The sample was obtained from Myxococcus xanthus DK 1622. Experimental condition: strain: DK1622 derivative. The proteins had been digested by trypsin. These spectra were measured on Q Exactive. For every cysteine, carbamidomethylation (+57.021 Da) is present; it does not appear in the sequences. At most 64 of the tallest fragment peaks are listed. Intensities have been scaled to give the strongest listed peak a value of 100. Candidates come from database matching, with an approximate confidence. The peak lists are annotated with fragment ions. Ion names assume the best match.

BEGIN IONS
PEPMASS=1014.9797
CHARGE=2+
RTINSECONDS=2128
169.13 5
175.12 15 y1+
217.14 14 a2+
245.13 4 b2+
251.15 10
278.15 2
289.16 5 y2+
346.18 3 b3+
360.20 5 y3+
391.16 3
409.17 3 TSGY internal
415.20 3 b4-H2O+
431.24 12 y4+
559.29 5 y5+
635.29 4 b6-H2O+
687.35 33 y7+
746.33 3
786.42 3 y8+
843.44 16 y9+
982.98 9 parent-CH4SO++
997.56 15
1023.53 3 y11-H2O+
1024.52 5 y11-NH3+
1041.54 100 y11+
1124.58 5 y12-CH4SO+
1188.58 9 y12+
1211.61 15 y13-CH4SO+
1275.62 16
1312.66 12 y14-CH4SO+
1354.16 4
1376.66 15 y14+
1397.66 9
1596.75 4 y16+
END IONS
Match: IMTSGYTSM(ox)PTGVGAQAANR, very strong
Modified residues: oxidation on M9; Chemical formula: C83H137N25O30S2; Precursor error: +2.2 ppm; Intensity explained: 82%; Backbone bonds with an ion: 14 of 19; Protein: Conserved domain protein (MXAN_5024, Q1D2E4); Species: Myxococcus xanthus; Precursor neutral mass: 2027.945 Da